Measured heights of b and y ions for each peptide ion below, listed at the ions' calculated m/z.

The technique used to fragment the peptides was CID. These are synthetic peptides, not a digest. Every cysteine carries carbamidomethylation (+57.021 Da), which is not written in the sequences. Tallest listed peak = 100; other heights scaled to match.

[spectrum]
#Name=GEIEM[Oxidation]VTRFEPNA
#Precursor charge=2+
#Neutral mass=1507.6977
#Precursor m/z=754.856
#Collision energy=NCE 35
301.15;47% y3
429.20;1% b4
430.19;4% y4
540.26;1% b9^2
540.76;2% y9^2
576.23;2% b5
577.26;9% y5
604.78;3% b10^2
605.28;4% y10^2
653.31;9% b11^2
661.82;8% y11^2
675.30;5% b6
710.33;16% b12^2
726.35;4% y12^2
733.36;22% y6
776.35;4% b7
834.41;5% y7
932.45;17% b8
933.48;13% y8
1079.52;13% b9
1080.51;7% y9
1208.56;100% b10
1209.56;65% y10

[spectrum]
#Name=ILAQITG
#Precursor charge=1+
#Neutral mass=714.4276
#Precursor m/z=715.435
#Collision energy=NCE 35
227.18;4% b2
298.21;2% b3
418.23;5% y4
426.27;43% b4
489.27;9% y5
539.36;100% b5
602.35;1% y6
640.40;44% b6

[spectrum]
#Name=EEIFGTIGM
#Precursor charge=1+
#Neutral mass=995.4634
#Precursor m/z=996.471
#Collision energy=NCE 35
372.18;9% b3
478.23;12% y5
519.24;2% b4
576.27;9% b5
625.30;58% y6
677.31;44% b6
738.39;16% y7
790.40;100% b7
847.42;53% b8

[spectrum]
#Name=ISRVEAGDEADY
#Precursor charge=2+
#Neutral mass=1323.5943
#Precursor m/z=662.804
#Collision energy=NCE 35
201.12;2% b2
297.11;17% y2
357.22;6% b3
368.15;4% y3
414.71;4% b8^2
456.29;7% b4
479.24;12% b9^2
497.19;5% y4
514.75;9% b10^2
562.75;2% y10^2
572.27;100% b11^2
585.34;26% b5
606.26;2% y11^2
612.21;3% y5
656.37;12% b6
669.24;2% y6
713.39;7% b7
740.27;14% y7
828.42;17% b8
869.32;4% y8
957.46;18% b9
968.38;4% y9
1028.50;36% b10
1124.49;2% y10
1143.53;16% b11
1211.52;1% y11

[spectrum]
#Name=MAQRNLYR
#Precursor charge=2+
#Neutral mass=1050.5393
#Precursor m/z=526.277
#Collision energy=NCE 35
175.12;42% y1
203.08;6% b2
244.13;3% b4^2
283.16;2% y4^2
301.15;2% b5^2
331.14;6% b3
338.18;24% y2
357.69;6% b6^2
361.21;17% y5^2
425.24;22% y6^2
439.22;6% b7^2
451.27;18% y3
460.76;21% y7^2
487.24;29% b4
565.31;41% y4
601.29;12% b5
714.37;45% b6
721.41;3% y5
849.47;21% y6
877.43;100% b7

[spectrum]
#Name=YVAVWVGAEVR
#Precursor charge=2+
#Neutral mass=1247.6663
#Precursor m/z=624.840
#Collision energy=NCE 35
263.14;24% b2
274.19;9% y2
334.18;25% b3
403.23;10% y3
408.72;5% y7^2
433.24;27% b4
474.27;12% y4
493.77;6% y9^2
531.29;64% y5
543.31;1% y10^2
619.32;3% b5
630.36;15% y6
718.39;45% b6
775.41;9% b7
816.44;100% y7
846.45;7% b8
915.50;21% y8
975.49;7% b9
986.54;66% y9
1074.56;6% b10

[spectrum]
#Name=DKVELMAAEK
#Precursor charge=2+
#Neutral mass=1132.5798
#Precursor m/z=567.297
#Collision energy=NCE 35
244.13;18% b2
276.16;2% y2
343.20;22% b3
347.19;5% y3
418.23;10% y4
445.74;1% y8^2
472.24;6% b4
509.78;58% y9^2
549.27;28% y5
585.32;6% b5
662.35;26% y6
716.36;6% b6
787.40;5% b7
791.40;99% y7
858.44;4% b8
890.47;100% y8
987.48;10% b9

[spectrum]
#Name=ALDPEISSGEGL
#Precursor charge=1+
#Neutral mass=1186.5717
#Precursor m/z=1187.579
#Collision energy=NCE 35
462.22;4% y5
526.25;7% b5
549.25;13% y6
639.33;45% b6
662.34;10% y7
726.37;20% b7
791.38;1% y8
813.40;21% b8
870.42;23% b9
888.43;77% y9
999.46;100% b10
1003.46;20% y10
1056.48;51% b11

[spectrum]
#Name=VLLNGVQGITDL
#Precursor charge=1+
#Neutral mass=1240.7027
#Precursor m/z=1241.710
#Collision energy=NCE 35
440.29;2% b4
497.31;7% b5
518.28;1% y5
596.38;7% b6
646.34;39% y6
724.44;21% b7
745.41;5% y7
781.46;22% b8
802.43;10% y8
894.54;92% b9
916.47;23% y9
995.59;28% b10
1029.56;34% y10
1110.62;100% b11
1142.64;2% y11

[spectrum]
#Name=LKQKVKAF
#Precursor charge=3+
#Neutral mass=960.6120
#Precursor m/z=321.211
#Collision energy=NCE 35
121.60;3% b2^2
166.09;16% y1
232.65;7% y4^2
237.12;4% y2
242.19;8% b2
249.67;7% b4^2
296.69;2% y5^2
299.21;6% b5^2
360.72;11% y6^2
363.26;11% b6^2
365.22;10% y3
370.24;3% b3
398.77;13% b7^2
424.77;100% y7^2
464.29;12% y4
498.34;3% b4
592.38;2% y5

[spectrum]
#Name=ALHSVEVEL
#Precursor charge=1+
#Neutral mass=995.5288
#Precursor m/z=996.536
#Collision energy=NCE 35
322.19;4% b3
409.22;6% b4
508.29;11% b5
637.33;40% b6
675.36;2% y6
736.40;100% b7
812.41;19% y7
865.44;100% b8

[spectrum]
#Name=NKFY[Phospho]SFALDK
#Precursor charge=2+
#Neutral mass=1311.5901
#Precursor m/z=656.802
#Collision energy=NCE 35
243.15;9% b2
262.14;15% y2
375.22;13% y3
390.21;12% b3
446.26;10% y4
469.69;1% b7^2
535.73;4% y8^2
583.75;1% b9^2
593.33;7% y5
599.78;42% y9^2
633.24;8% b4
680.36;13% y6
720.28;2% b5
867.34;6% b6
923.39;48% y7
938.38;13% b7
1051.46;20% b8
1070.46;100% y8
1166.49;22% b9